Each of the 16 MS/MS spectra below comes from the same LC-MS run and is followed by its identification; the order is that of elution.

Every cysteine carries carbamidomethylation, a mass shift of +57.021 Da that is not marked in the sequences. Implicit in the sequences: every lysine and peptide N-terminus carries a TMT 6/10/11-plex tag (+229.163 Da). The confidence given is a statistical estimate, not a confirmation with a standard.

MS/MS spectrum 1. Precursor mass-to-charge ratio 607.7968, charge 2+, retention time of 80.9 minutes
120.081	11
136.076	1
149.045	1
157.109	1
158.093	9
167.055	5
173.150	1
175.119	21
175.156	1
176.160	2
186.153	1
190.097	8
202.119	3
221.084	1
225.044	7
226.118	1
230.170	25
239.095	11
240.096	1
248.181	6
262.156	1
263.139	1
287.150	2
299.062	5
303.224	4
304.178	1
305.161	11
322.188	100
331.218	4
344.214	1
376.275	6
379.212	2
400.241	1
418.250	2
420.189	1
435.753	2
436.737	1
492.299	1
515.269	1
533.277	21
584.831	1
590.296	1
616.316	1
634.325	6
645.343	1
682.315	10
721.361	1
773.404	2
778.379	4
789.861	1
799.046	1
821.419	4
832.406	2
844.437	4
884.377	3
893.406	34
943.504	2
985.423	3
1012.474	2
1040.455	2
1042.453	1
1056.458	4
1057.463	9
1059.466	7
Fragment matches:
- y1, 175.119
- y2, 322.188
- y6, 682.315
- y8, 884.377
- b1, 331.218
- b2, 418.250
- b3, 533.277
- b4, 634.325
- b5, 721.361
- b6, 778.379
- b7, 893.406
- y1-18, 157.109
- y1-17, 158.093
- y2-18, 304.178
- y2-17, 305.161
- y3-17, 420.189
- b2-18, 400.241
- b3-18, 515.269
- b4-18, 616.316
- a1, 303.224
- imm F, 120.081
- tag ion, 230.170
Leading candidate: TSDTSGDFR, probability 0.99
PTMs: only the fixed ones; Error: +1.0 ppm; Share of listed intensity explained: 69%; Bond coverage: 8 of 8; Order taken from the database: none

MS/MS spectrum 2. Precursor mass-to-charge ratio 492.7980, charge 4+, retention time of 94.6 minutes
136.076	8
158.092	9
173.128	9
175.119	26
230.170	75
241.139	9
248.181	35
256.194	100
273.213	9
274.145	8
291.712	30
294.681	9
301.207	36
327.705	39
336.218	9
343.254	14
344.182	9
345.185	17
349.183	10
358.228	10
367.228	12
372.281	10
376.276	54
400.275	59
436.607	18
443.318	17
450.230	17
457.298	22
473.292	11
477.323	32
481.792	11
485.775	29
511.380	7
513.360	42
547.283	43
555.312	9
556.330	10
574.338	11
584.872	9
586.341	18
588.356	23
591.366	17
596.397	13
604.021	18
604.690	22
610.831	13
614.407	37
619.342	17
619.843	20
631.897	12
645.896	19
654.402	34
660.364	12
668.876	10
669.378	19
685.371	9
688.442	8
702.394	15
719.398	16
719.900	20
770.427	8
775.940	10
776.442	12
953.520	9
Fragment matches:
- y1, 175.119
- y3, 349.183
- y4, 450.230
- y5, 547.283
- y5^2, 274.145
- y6, 660.364
- y9^2, 485.775
- y15^3, 556.330
- b1, 301.207
- b2, 400.275
- b3, 513.360
- b4, 614.407
- b10^2, 654.402
- b10^3, 436.607
- y1-17, 158.092
- y9-17, 953.520
- y10-17^2, 555.312
- y11-17^2, 619.342
- y12-17^2, 668.876
- y13-17^2, 719.398
- y14-17^2, 775.940
- b4-18, 596.397
- b10-17^2, 645.896
- a1, 273.213
- a2, 372.281
- tag ion, 230.170
- y11-17^2+i, 619.843
- y12-17^2+i, 669.378
- y13-17^2+i, 719.900
- y14-17^2+i, 776.442
Leading candidate: AVITVQRPGRIPTSSR picked at isotope +1, probability 0.99
PTMs: only the fixed ones; Share of listed intensity explained: 50%; Bond coverage: 10 of 15; Order taken from the database: V5-R7, P8-R10

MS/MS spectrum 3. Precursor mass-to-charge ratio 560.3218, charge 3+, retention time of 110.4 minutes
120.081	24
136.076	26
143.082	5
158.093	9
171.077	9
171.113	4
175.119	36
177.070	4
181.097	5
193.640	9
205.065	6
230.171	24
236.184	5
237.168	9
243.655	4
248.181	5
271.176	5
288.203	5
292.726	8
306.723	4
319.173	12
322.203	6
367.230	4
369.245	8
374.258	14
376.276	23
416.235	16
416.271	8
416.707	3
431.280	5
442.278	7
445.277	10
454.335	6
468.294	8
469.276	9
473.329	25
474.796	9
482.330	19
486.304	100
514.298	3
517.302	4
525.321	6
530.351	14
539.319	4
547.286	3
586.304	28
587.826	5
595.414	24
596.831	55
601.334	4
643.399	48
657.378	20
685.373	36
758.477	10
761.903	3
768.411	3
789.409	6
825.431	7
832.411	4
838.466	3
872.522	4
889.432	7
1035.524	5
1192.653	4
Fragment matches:
- y1, 175.119
- y2, 288.203
- y4, 486.304
- y4^2, 243.655
- y5, 601.334
- y7, 789.409
- b1^2, 193.640
- b3^2, 306.723
- b5^2, 445.277
- b7^2, 539.319
- b8, 1192.653
- b8^2, 596.831
- y1-17, 158.093
- y2-17, 271.176
- y4-18, 468.294
- y4-17, 469.276
- b2-17, 482.330
- b3-17, 595.414
- b4-17, 758.477
- b5-17, 872.522
- b8-18^2, 587.826
- imm Y, 136.076
- tag ion, 230.171
Leading candidate: RLLYNSTDPTLR picked at isotope +1, probability 0.99
PTMs: only the fixed ones; Share of listed intensity explained: 47%; Bond coverage: 7 of 11; Order taken from the database: Y4-N5, S6-T7, P9-T10

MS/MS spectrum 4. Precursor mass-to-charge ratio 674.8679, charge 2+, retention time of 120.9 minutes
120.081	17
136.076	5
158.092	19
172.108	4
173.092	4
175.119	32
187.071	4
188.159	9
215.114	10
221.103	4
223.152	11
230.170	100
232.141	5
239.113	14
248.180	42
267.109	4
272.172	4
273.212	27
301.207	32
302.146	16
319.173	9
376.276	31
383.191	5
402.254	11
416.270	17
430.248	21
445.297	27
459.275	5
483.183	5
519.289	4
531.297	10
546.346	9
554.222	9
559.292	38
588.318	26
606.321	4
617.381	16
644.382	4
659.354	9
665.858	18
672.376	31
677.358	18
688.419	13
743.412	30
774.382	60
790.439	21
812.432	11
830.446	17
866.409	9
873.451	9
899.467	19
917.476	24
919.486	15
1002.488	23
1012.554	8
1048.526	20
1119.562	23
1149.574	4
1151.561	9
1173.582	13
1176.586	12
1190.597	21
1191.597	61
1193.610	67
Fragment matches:
- y1, 175.119
- y2, 232.141
- y3, 319.173
- y5, 519.289
- y6, 606.321
- y7, 677.358
- y8, 790.439
- y9, 919.486
- y10, 1048.526
- b1, 301.207
- b2, 430.248
- b3, 559.292
- b4, 672.376
- b5, 743.412
- b6, 830.446
- b7, 917.476
- y1-17, 158.092
- y2-17, 215.114
- y3-17, 302.146
- b6-18, 812.432
- b7-18, 899.467
- b8-18, 1012.554
- a1, 273.212
- a2, 402.254
- a3, 531.297
- a4, 644.382
- p-18^2, 665.858
- tag ion, 230.170
Leading candidate: AEELASSLSGR, probability 0.99
PTMs: only the fixed ones; Error: +1.1 ppm; Share of listed intensity explained: 49%; Bond coverage: 10 of 10; Order taken from the database: none

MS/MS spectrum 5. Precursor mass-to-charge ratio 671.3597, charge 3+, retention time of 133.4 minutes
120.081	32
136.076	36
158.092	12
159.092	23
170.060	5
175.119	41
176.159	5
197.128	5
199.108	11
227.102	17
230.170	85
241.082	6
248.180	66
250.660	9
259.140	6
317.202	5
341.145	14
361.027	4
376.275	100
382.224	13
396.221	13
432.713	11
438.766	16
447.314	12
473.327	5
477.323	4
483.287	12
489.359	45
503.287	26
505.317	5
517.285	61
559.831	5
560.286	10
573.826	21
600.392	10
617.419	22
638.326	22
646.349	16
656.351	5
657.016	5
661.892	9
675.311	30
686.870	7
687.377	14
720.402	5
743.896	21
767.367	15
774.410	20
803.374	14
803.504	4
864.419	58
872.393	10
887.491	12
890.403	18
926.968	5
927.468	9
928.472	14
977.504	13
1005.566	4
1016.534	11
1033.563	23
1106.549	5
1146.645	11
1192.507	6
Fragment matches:
- y1, 175.119
- y5, 638.326
- y6, 767.367
- y7, 864.419
- y7^2, 432.713
- y8, 977.504
- y9, 1106.549
- b2^2, 250.660
- b4^2, 396.221
- b6, 1033.563
- b6^2, 517.285
- b7, 1146.645
- b7^2, 573.826
- b9^2, 686.870
- b10^2, 743.896
- y1-17, 158.092
- y2-17, 259.140
- b2-17, 483.287
- b3-17, 646.349
- b4-17, 774.410
- b5-17, 887.491
- b6-17, 1016.534
- a6, 1005.566
- PE-28 internal, 199.108
- PE internal, 227.102
- PEN internal, 341.145
- imm F, 120.081
- imm Y, 136.076
- tag ion, 230.170
- b9^2+i, 687.377
Leading candidate: NRYQLEIPENFTTR picked at isotope +2, probability 0.99
PTMs: only the fixed ones; Share of listed intensity explained: 55%; Bond coverage: 9 of 13; Order taken from the database: N1-R2, Y3-Q4, F11-T13

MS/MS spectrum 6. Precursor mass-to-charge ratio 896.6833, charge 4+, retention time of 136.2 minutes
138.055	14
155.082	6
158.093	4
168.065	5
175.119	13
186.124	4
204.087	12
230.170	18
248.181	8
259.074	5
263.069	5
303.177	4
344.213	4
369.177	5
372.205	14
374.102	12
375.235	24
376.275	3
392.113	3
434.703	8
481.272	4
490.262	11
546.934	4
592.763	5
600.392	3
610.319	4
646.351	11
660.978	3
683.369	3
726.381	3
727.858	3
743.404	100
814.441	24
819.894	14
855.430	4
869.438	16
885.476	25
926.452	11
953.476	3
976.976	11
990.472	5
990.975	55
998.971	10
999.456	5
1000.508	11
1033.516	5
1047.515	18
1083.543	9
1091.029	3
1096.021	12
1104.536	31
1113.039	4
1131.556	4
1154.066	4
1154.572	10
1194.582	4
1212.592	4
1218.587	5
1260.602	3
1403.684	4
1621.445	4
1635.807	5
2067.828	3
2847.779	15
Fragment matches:
- y1, 175.119
- y3, 375.235
- y4, 490.262
- y6, 646.351
- y7, 743.404
- y7^2, 372.205
- y8, 814.441
- y9, 885.476
- y10, 1000.508
- b1, 344.213
- b2, 481.272
- b3, 610.319
- b5^2, 434.703
- b8^2, 592.763
- b12^2, 819.894
- b12^3, 546.934
- b13^2, 869.438
- b15^2, 926.452
- b16^2, 990.975
- b16^3, 660.978
- b17^2, 1047.515
- b18^2, 1104.536
- b19^2, 1154.066
- b20^2, 1218.587
- y1-17, 158.093
- y7-17, 726.381
- y11-64, 1083.543
- y12-64, 1212.592
- b18-17^2, 1096.021
- PG internal, 155.082
- M(ox)D internal, 263.069
- PGVD internal, 369.177
- EM(ox)D-18 internal, 374.102
- EM(ox)D internal, 392.113
- tag ion, 230.170
- b19^2+i, 1154.572
Leading candidate: NHEEEMNALRGQVGGEINVEM(ox)DAAPGVDLSR picked at isotope +1, probability 0.99
PTMs: oxidation on M21; Share of listed intensity explained: 77%; Bond coverage: 21 of 30; Order taken from the database: M6-A8, L9-Q12, G26-V27, L29-S30

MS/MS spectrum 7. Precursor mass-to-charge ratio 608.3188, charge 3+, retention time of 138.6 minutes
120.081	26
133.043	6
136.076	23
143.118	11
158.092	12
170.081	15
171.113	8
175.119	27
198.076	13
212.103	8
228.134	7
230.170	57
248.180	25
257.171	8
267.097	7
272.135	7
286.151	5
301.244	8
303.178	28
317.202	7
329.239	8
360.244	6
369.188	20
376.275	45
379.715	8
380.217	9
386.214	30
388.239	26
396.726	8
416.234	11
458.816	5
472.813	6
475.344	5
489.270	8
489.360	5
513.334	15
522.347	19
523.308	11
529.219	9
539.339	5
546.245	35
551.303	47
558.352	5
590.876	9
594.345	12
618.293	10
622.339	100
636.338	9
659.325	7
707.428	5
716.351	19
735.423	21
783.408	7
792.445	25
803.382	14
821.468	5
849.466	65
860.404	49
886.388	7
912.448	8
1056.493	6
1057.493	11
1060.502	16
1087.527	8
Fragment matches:
- y1, 175.119
- y3, 386.214
- y4, 546.245
- y5, 659.325
- y6, 716.351
- y7, 803.382
- y8, 860.404
- y11, 1087.527
- b1, 317.202
- b2, 388.239
- b3, 551.303
- b4, 622.339
- b5, 735.423
- b6, 792.445
- b7, 849.466
- y1-17, 158.092
- y2-17, 272.135
- y3-17, 369.188
- y4-17, 529.219
- a2, 360.244
- a3, 523.308
- a4, 594.345
- a5, 707.428
- a7, 821.468
- LG-28 internal, 143.118
- LG internal, 171.113
- PN internal, 212.103
- LGG internal, 228.134
- imm C(cam), 133.043
- imm Y, 136.076
- tag ion, 230.170
Leading candidate: SAYALGGLGSGICPNR picked at isotope +1, probability 0.99
PTMs: only the fixed ones; Share of listed intensity explained: 64%; Bond coverage: 14 of 15; Order taken from the database: P14-N15

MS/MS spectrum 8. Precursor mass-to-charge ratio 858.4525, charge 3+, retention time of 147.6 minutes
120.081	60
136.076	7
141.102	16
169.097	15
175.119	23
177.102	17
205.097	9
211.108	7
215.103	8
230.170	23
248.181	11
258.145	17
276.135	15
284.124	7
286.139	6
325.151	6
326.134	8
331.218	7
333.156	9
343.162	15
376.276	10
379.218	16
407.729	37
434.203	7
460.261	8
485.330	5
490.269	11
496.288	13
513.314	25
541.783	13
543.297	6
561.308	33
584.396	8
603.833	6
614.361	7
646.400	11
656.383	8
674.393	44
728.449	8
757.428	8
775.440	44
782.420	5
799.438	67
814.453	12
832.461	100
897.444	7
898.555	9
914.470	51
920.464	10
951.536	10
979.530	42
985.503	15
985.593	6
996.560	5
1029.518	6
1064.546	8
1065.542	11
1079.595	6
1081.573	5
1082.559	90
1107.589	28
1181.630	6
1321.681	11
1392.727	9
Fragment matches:
- y1, 175.119
- y4, 513.314
- y5, 614.361
- y7, 799.438
- y8, 914.470
- y9, 985.503
- y10, 1082.559
- y10^2, 541.783
- y11, 1181.630
- b1, 331.218
- b2, 460.261
- b3, 561.308
- b4, 674.393
- b5, 775.440
- b6, 832.461
- b7, 979.530
- b8, 1107.589
- b10, 1321.681
- b11, 1392.727
- y4-17, 496.288
- y7-17, 782.420
- y8-17, 897.444
- y10-18, 1064.546
- y10-17, 1065.542
- b3-18, 543.297
- b4-18, 656.383
- b5-18, 757.428
- b6-18, 814.453
- a4, 646.400
- a7, 951.536
- a8, 1079.595
- PA-28 internal, 141.102
- PA internal, 169.097
- GF-28 internal, 177.102
- GF internal, 205.097
- VD internal, 215.103
- FQ internal, 276.135
- PAN(deam) internal, 284.124
- VDA internal, 286.139
- GFQ internal, 333.156
- QVD internal, 343.162
- TGFQ internal, 434.203
- imm F, 120.081
- tag ion, 230.170
Leading candidate: TETITGFQVDAVPAN(deam)GQTPIQR, probability 0.99
PTMs: deamidation on N15; Error: +0.8 ppm; Share of listed intensity explained: 83%; Bond coverage: 17 of 21; Order taken from the database: V9-D10, G16-Q17, P19-Q21

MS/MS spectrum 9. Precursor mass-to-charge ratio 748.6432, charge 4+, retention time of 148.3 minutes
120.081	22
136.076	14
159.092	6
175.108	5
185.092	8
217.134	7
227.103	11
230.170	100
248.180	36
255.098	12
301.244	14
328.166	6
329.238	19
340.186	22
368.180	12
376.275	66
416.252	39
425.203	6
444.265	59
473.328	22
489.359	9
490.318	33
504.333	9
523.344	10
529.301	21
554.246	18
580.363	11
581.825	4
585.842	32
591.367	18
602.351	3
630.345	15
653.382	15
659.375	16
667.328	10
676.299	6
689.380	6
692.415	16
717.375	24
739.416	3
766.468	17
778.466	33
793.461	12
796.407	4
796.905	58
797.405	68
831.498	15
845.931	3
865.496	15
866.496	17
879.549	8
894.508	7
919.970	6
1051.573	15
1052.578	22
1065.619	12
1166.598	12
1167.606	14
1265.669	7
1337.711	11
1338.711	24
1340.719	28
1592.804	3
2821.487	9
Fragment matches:
- y1, 376.275
- y2, 490.318
- y3, 591.367
- y4, 692.415
- y5, 793.461
- y6, 894.508
- y8, 1052.578
- b3, 831.498
- b3^2, 416.252
- b5^2, 529.301
- b6^2, 585.842
- b7^2, 659.375
- b9, 1592.804
- b9^2, 796.905
- PEI internal, 340.186
- imm F, 120.081
- tag ion, 230.170
- b9^2+i, 797.405
Leading candidate: EKDPEIFCDPFTSATTTTNK picked at isotope +2, probability 0.99
PTMs: only the fixed ones; Share of listed intensity explained: 48%; Bond coverage: 12 of 19; Order taken from the database: E1-D3, P4-E5, C8-D9, P10-T12, S13-A14

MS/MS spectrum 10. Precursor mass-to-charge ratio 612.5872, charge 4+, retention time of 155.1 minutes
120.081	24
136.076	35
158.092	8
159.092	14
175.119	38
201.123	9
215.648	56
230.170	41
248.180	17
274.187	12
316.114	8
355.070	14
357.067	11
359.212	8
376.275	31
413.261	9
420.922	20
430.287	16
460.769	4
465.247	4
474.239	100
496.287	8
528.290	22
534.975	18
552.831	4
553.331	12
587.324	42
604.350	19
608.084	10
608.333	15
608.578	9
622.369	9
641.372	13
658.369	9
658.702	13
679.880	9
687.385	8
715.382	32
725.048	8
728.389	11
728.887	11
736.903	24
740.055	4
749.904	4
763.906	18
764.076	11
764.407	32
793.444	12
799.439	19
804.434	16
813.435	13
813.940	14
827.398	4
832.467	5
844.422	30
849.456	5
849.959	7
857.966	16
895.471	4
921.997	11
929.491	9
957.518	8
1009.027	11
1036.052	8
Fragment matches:
- y1, 175.119
- y2, 274.187
- y3, 430.287
- y3^2, 215.648
- y7^2, 460.769
- y8^2, 496.287
- y9^2, 552.831
- y10^3, 420.922
- y13^3, 534.975
- y16^3, 658.369
- b1, 359.212
- b2, 474.239
- b3, 587.324
- b4, 715.382
- b5, 844.422
- b6, 957.518
- b10^2, 728.389
- b11^2, 763.906
- b12^2, 813.435
- b15^2, 1009.027
- b16^3, 725.048
- y1-17, 158.092
- y3-17, 413.261
- y4-17, 528.290
- y5-17, 641.372
- y6-17, 804.434
- y10-17^2, 622.369
- y11-17^2, 679.880
- y12-17^2, 736.903
- y13-17^2, 793.444
- y14-17^2, 857.966
- y15-17^2, 921.997
- y17-17^2, 1036.052
- b5-17, 827.398
- a4, 687.385
- p-17^4, 608.084
- imm Y, 136.076
- tag ion, 230.170
- y9^2+i, 553.331
- p-17^4+i, 608.333
- y16^3+i, 658.702
- b10^2+i, 728.887
- b11^2+i, 764.407
- b12^2+i, 813.940
Leading candidate: EDLQELNDRLAVYIDRVR picked at isotope +1, probability 0.99
PTMs: only the fixed ones; Share of listed intensity explained: 78%; Bond coverage: 14 of 17; Order taken from the database: N7-D8, Y13-D15

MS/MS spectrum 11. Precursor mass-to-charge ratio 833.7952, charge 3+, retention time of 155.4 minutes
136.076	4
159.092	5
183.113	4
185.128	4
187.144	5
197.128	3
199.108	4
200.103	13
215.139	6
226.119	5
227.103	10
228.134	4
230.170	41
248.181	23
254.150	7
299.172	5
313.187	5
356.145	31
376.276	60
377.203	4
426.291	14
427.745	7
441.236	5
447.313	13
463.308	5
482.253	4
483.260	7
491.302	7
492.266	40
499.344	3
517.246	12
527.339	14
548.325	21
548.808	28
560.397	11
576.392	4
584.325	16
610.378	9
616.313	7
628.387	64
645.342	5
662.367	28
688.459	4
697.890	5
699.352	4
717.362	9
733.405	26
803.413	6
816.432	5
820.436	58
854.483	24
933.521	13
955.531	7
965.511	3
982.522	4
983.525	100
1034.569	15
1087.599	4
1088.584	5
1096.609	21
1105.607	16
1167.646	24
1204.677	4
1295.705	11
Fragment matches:
- y1, 376.276
- y2, 491.302
- y3, 548.325
- y4, 662.367
- y5, 733.405
- y6, 820.436
- y7, 933.521
- y8, 1034.569
- y9, 1105.607
- y10, 1204.677
- b2, 426.291
- b3, 527.339
- b4, 628.387
- b6, 854.483
- b7, 983.525
- b8, 1096.609
- b9, 1167.646
- b10, 1295.705
- y4-17, 645.342
- y6-17, 803.413
- y9-18, 1087.599
- y9-17, 1088.584
- b4-18, 610.378
- b7-18, 965.511
- a3, 499.344
- a7, 955.531
- IA internal, 185.128
- TI-28 internal, 187.144
- TI-18 internal, 197.128
- TP internal, 199.108
- AQ internal, 200.103
- TI internal, 215.139
- PE internal, 227.103
- QV internal, 228.134
- AQV internal, 299.172
- IAQ internal, 313.187
- PEE internal, 356.145
- tag ion, 230.170
Leading candidate: PVTTPEEIAQVATISANGDK, probability 0.99
PTMs: only the fixed ones; Error: +0.2 ppm; Share of listed intensity explained: 74%; Bond coverage: 17 of 19; Order taken from the database: P1-V2, P5-E6

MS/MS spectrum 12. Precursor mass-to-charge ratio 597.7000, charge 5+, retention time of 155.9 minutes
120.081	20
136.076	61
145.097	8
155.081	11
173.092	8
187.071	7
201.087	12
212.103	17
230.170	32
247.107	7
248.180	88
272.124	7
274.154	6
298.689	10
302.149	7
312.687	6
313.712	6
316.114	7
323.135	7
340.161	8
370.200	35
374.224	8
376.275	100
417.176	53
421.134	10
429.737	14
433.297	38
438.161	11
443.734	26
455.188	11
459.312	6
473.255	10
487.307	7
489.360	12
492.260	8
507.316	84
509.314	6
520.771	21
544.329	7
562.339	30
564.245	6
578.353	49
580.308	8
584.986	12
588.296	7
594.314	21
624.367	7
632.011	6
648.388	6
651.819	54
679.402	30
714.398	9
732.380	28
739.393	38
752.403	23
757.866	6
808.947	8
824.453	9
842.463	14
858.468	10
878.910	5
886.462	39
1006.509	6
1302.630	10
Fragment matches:
- y1, 376.275
- y2, 507.316
- y3, 578.353
- y4, 679.402
- y5, 842.463
- b2, 374.224
- b3, 487.307
- b4, 624.367
- b4^2, 312.687
- b5, 739.393
- b5^2, 370.200
- b6, 886.462
- b6^2, 443.734
- b7^2, 492.260
- b8^2, 520.771
- b10, 1302.630
- b10^2, 651.819
- b14^2, 878.910
- y5-18, 824.453
- a3, 459.312
- a6, 858.468
- TA-28 internal, 145.097
- PG internal, 155.081
- TA internal, 173.092
- DA internal, 187.071
- AE internal, 201.087
- PN internal, 212.103
- AEA internal, 272.124
- FPG internal, 302.149
- DAE internal, 316.114
- PNQ internal, 340.161
- DFPG internal, 417.176
- DPNQ internal, 455.188
- imm F, 120.081
- imm Y, 136.076
- tag ion, 230.170
Leading candidate: GSIHDFPGFDPNQDAEALYTAMK picked at isotope +2, probability 0.95
PTMs: only the fixed ones; Share of listed intensity explained: 67%; Bond coverage: 14 of 22; Order taken from the database: G1-S2, F9-D10, P11-D14, A15-L18

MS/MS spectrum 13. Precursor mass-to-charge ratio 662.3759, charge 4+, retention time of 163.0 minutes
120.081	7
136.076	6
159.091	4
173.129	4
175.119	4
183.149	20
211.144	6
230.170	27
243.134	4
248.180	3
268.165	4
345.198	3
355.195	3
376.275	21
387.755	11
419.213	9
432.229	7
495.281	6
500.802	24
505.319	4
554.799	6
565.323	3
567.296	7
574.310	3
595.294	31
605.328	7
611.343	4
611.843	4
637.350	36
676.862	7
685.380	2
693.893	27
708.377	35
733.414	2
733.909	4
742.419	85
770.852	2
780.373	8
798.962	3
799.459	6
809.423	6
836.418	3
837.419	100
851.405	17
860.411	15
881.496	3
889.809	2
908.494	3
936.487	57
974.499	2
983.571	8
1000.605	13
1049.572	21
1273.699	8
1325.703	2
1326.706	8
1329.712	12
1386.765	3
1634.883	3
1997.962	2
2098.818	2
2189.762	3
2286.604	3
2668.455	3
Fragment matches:
- y1, 376.275
- y2, 505.319
- y4^2, 387.755
- y6, 1000.605
- y6^2, 500.802
- y7^2, 565.323
- y9, 1273.699
- y9^2, 637.350
- y10^2, 693.893
- y11^2, 742.419
- y11^3, 495.281
- y12^2, 798.962
- b1, 345.198
- b2, 432.229
- b3, 595.294
- b4, 708.377
- b5, 837.419
- b6, 936.487
- b7, 1049.572
- y6-17, 983.571
- y10-17^2, 685.380
- y11-18^2, 733.414
- y11-17^2, 733.909
- a3, 567.296
- a5, 809.423
- a6, 908.494
- LP-28 internal, 183.149
- LP internal, 211.144
- IE internal, 243.134
- PLG internal, 268.165
- PLGS internal, 355.195
- imm Y, 136.076
- tag ion, 230.170
- y12^2+i, 799.459
Leading candidate: DSYIEVLLPLGSEPELREK picked at isotope +1, probability 0.99
PTMs: only the fixed ones; Share of listed intensity explained: 80%; Bond coverage: 15 of 18; Order taken from the database: G11-S12, P14-E15, L16-R17

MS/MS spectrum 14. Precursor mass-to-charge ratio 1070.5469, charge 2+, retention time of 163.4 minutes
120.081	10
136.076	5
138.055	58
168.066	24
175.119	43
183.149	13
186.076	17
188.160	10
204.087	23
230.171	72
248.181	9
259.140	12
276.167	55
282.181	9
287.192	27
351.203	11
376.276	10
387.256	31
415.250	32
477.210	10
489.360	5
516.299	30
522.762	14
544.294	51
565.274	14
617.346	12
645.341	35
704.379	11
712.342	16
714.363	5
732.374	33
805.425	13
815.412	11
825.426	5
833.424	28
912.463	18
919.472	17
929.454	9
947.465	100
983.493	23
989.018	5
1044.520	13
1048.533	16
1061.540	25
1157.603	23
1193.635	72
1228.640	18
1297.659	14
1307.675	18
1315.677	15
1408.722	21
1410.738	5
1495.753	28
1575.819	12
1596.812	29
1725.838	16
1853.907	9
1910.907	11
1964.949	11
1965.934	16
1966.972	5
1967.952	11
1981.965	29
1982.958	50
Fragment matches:
- y1, 175.119
- y2, 276.167
- y4, 565.274
- y5, 712.342
- y6, 825.426
- y7, 912.463
- y8, 983.493
- y10, 1193.635
- y11, 1307.675
- y12, 1408.722
- y13, 1495.753
- y14, 1596.812
- y15, 1725.838
- y16, 1853.907
- b1, 287.192
- b2, 415.250
- b3, 544.294
- b4, 645.341
- b5, 732.374
- b6, 833.424
- b7, 947.465
- b8, 1044.520
- b9, 1157.603
- b10, 1228.640
- b11, 1315.677
- b13, 1575.819
- y2-17, 259.140
- y3-17, 477.210
- b5-18, 714.363
- b6-18, 815.412
- b7-18, 929.454
- b11-18, 1297.659
- b12-18, 1410.738
- a2, 387.256
- a3, 516.299
- a4, 617.346
- a5, 704.379
- a6, 805.425
- a7, 919.472
- p-18^2, 1061.540
- PIA internal, 282.181
- imm F, 120.081
- tag ion, 230.171
Leading candidate: GQETSTNPIASIFAW(diox)TR, probability 0.90
PTMs: dioxidation on W15; Error: -0.3 ppm; Share of listed intensity explained: 75%; Bond coverage: 15 of 16; Order taken from the database: A14-W15

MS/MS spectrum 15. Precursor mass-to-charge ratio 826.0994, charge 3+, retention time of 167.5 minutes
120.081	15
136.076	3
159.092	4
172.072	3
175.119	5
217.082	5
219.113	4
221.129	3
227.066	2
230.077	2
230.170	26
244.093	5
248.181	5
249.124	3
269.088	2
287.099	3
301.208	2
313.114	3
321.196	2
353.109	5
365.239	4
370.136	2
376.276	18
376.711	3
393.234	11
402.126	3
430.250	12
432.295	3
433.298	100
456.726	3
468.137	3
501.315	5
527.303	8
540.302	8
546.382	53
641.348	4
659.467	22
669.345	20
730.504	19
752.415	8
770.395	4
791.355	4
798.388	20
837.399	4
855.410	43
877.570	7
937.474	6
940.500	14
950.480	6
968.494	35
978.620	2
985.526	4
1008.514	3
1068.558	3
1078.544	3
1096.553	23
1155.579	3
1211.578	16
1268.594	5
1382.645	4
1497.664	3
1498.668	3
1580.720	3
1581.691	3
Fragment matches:
- y1, 376.276
- y2, 433.298
- y3, 546.382
- y4, 659.467
- y5, 730.504
- y6, 877.570
- y7, 978.620
- b1, 393.234
- b2, 540.302
- b3, 669.345
- b4, 798.388
- b5, 855.410
- b6, 968.494
- b7, 1096.553
- b8, 1211.578
- b9, 1268.594
- b10, 1382.645
- b11, 1497.664
- b5-18, 837.399
- b6-18, 950.480
- b7-18, 1078.544
- b12-18, 1580.720
- b12-17, 1581.691
- a1, 365.239
- a3, 641.348
- a4, 770.395
- a6, 940.500
- a7, 1068.558
- GN internal, 172.072
- DT internal, 217.082
- FA internal, 219.113
- TF-28 internal, 221.129
- ND internal, 230.077
- QD internal, 244.093
- TF internal, 249.124
- DGN internal, 287.099
- DGND internal, 402.126
- imm F, 120.081
- imm Y, 136.076
- tag ion, 230.170
- b11+i, 1498.668
Leading candidate: YFEEGLQDGNDTFALLGK picked at isotope +1, probability 0.99
PTMs: only the fixed ones; Share of listed intensity explained: 84%; Bond coverage: 17 of 17; Order taken from the database: none

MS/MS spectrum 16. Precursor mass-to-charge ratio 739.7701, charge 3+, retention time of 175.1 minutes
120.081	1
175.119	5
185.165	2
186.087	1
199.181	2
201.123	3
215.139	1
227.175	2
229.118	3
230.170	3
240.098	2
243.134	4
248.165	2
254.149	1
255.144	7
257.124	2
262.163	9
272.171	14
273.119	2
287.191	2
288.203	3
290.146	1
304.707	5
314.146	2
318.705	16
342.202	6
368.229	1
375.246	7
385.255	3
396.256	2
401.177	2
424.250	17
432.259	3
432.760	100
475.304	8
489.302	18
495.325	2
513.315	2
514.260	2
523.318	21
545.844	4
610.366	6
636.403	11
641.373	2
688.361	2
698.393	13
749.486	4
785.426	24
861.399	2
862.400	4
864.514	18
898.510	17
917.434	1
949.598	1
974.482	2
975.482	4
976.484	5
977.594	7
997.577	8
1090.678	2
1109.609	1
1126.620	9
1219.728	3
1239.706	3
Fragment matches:
- y1, 175.119
- y2, 272.171
- y3, 385.255
- y4, 513.315
- y5, 641.373
- y6, 698.393
- y7, 785.426
- y8, 898.510
- y9, 997.577
- y10, 1126.620
- y11, 1239.706
- b1, 287.191
- b2, 424.250
- b3, 523.318
- b3^2, 262.163
- b4, 636.403
- b4^2, 318.705
- b5, 749.486
- b5^2, 375.246
- b6, 864.514
- b6^2, 432.760
- b7, 977.594
- b7^2, 489.302
- b8, 1090.678
- b8^2, 545.844
- b9, 1219.728
- b9^2, 610.366
- y2-17, 255.144
- y3-17, 368.229
- a2, 396.256
- a3, 495.325
- a7, 949.598
- GQ internal, 186.087
- LL-28 internal, 199.181
- LS internal, 201.123
- LE-28 internal, 215.139
- LL internal, 227.175
- LD internal, 229.118
- LE internal, 243.134
- QQ internal, 257.124
- SGQ internal, 273.119
- GQQ internal, 314.146
- LLD internal, 342.202
- SGQQ internal, 401.177
- tag ion, 230.170
Leading candidate: GHVLLDLLEVLSGQQLPR picked at isotope +1, probability 0.99
PTMs: only the fixed ones; Share of listed intensity explained: 88%; Bond coverage: 17 of 17; Order taken from the database: none

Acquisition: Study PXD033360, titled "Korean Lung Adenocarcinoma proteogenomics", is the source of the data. Species sampled: Homo sapiens. Sample conditions: material: lung tissue; clinical group: never-smoker lung adenocarcinoma without EGFR or ALK alteration; extract: tryptic peptides, high-pH reversed-phase fraction, global proteome; fraction: 10. The peptides come from proteins digested with trypsin. Spectra were recorded on Q Exactive using HCD fragmentation.